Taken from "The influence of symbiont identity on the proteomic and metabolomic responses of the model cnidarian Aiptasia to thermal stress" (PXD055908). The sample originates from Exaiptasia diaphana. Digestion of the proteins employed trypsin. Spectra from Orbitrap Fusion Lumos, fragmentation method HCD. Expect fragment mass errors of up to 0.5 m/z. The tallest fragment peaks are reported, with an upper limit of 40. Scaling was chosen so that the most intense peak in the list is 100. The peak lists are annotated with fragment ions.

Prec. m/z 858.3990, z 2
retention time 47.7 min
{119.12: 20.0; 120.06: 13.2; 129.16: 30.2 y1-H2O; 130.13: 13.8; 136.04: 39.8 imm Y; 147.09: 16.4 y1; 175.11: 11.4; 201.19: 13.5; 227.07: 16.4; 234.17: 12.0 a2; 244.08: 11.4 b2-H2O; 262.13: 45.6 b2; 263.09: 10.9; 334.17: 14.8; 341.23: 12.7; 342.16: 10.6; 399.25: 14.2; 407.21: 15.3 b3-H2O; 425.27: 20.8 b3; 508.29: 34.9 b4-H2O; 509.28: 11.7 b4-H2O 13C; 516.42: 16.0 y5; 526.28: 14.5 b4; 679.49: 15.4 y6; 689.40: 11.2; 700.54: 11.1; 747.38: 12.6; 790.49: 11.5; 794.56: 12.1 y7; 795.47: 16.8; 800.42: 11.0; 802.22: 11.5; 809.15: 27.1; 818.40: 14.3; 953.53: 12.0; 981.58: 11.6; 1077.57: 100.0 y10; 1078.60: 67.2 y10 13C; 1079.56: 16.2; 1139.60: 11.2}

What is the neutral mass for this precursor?
First m/z − 1.00728, then × 2: 1714.783 Da.

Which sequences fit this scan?
TC[+57.0215]YTLPGEDYNAALK (high)

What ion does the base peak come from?
For m/z 1077.57, the assignment is y10: the last 10 residues (PGEDYNAALK), charge 1+.

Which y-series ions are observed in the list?
y1, y5, y6, y7 and y10.